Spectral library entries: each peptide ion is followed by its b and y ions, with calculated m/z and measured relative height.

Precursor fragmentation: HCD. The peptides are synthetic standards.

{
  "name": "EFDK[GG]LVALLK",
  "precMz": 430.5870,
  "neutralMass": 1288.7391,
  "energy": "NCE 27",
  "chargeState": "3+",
  "ions": [[444.318, 100, "y_4"], [543.386, 54, "y_5"], [260.197, 27, "y_2"], [373.281, 18, "y_3"], [147.113, 16, "y_1"], [656.471, 11, "y_6"], [747.367, 6, "b_5"], [272.197, 5, "y_5 2+"], [449.808, 3, "y_7 2+"], [222.663, 2, "y_4 2+"], [277.118, 2, "b_2"], [507.321, 2, "y_8 2+"], [634.283, 2, "b_4"], [580.856, 1, "y_9 2+"]]
}

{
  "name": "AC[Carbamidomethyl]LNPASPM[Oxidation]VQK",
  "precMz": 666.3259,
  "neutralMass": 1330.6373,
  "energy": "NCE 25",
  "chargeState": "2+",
  "ions": [[873.450, 100, "y_8"], [232.075, 63, "b_2"], [459.202, 32, "b_4"], [987.493, 28, "y_9"], [345.159, 25, "b_3"], [618.328, 23, "y_5"], [437.229, 19, "y_8 2+"], [705.360, 14, "y_6"], [1100.577, 13, "y_10"], [494.250, 6, "y_9 2+"], [776.397, 6, "y_7"], [147.113, 5, "y_1"], [275.171, 5, "y_2"], [627.292, 4, "b_6"], [714.324, 4, "b_7"], [550.792, 3, "y_10 2+"], [630.807, 3, "y_11 2+"], [374.240, 2, "y_3"], [556.255, 2, "b_5"], [1057.480, 1, "b_10"], [1185.539, 1, "b_11"]]
}

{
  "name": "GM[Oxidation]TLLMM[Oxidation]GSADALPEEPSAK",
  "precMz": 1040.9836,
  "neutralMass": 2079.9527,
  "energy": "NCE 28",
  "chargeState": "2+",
  "ions": [[757.373, 100, "y_7"], [402.235, 36, "y_4"], [1271.611, 24, "y_13"], [870.457, 14, "y_8"], [941.494, 12, "y_9"], [1324.595, 12, "b_13"], [1418.647, 12, "y_14"], [1549.687, 12, "y_15"], [306.112, 10, "b_3"], [532.280, 10, "b_5"], [1056.521, 10, "y_10"], [1127.558, 10, "y_11"], [531.277, 9, "y_5"], [419.196, 7, "b_4"], [1550.690, 7, "b_15"], [663.320, 5, "b_6"], [1214.590, 5, "y_12"], [305.182, 3, "y_3"], [1211.510, 3, "b_12"], [1662.771, 3, "y_16"]]
}

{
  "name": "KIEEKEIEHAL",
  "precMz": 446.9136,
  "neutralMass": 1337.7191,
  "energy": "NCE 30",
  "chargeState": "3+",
  "ions": [[568.801, 100, "b_9 2+"], [605.819, 94, "y_10 2+"], [203.139, 70, "y_2"], [132.102, 65, "y_1"], [549.277, 56, "y_9 2+"], [582.325, 52, "y_5"], [340.198, 48, "y_3"], [469.241, 48, "y_4"], [500.271, 41, "b_4"], [604.320, 37, "b_10 2+"], [711.367, 31, "y_6"], [484.756, 24, "y_8 2+"], [379.208, 19, "b_6 2+"], [420.235, 19, "y_7 2+"], [371.229, 17, "b_3"], [628.366, 15, "b_5"], [242.186, 13, "b_2"], [839.462, 7, "y_7"], [968.505, 7, "y_8"], [435.750, 6, "b_7 2+"], [291.666, 4, "y_5 2+"], [757.409, 4, "b_6"], [999.536, 4, "b_8"], [1097.547, 4, "y_9"], [314.687, 2, "b_5 2+"]]
}

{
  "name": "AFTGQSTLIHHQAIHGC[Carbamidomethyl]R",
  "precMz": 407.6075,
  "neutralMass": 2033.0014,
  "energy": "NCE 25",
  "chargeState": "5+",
  "ions": [[489.738, 100, "y_8 2+"], [558.267, 99, "y_9 2+"], [372.514, 86, "y_9 3+"], [219.113, 81, "b_2"], [529.230, 77, "y_4"], [447.903, 76, "y_11 3+"], [410.209, 69, "y_10 3+"], [510.597, 61, "y_13 3+"], [481.586, 57, "y_12 3+"], [614.809, 57, "y_10 2+"], [392.171, 56, "y_3"], [265.119, 44, "y_4 2+"], [671.352, 44, "y_11 2+"], [841.410, 29, "y_7"], [421.208, 27, "y_7 2+"], [713.351, 27, "y_6"], [320.160, 24, "b_3"], [765.391, 24, "y_13 2+"], [721.875, 21, "y_12 2+"], [321.661, 16, "y_5 2+"], [175.119, 14, "y_1"], [326.828, 13, "y_8 3+"], [572.290, 13, "y_15 3+"], [642.314, 13, "y_5"], [377.182, 11, "b_4"], [978.469, 11, "y_8"], [357.179, 7, "y_6 2+"], [592.273, 7, "b_6"]]
}

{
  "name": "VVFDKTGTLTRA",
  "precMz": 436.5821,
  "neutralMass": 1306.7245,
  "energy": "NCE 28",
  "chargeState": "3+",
  "ions": [[555.301, 100, "y_10 2+"], [424.253, 27, "y_8 2+"], [719.405, 25, "y_7"], [604.835, 24, "y_11 2+"], [199.144, 21, "b_2"], [618.357, 21, "y_6"], [481.767, 17, "y_9 2+"], [347.204, 5, "y_3"], [460.288, 5, "y_4"], [561.336, 4, "y_5"], [847.500, 3, "y_8"], [962.527, 3, "y_9"], [246.156, 1, "y_2"]]
}

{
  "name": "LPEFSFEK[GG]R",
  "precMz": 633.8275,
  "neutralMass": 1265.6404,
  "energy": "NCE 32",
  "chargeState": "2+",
  "ions": [[577.285, 100, "y_8 2+"], [927.468, 85, "y_6"], [1056.511, 63, "y_7"], [780.400, 62, "y_5"], [693.368, 23, "y_4"], [1153.564, 19, "y_8"], [417.257, 16, "y_2"], [211.144, 13, "b_2"], [340.187, 12, "b_3"], [546.299, 12, "y_3"], [175.119, 7, "y_1"], [464.238, 3, "y_6 2+"], [487.255, 2, "b_4"], [528.759, 1, "y_7 2+"]]
}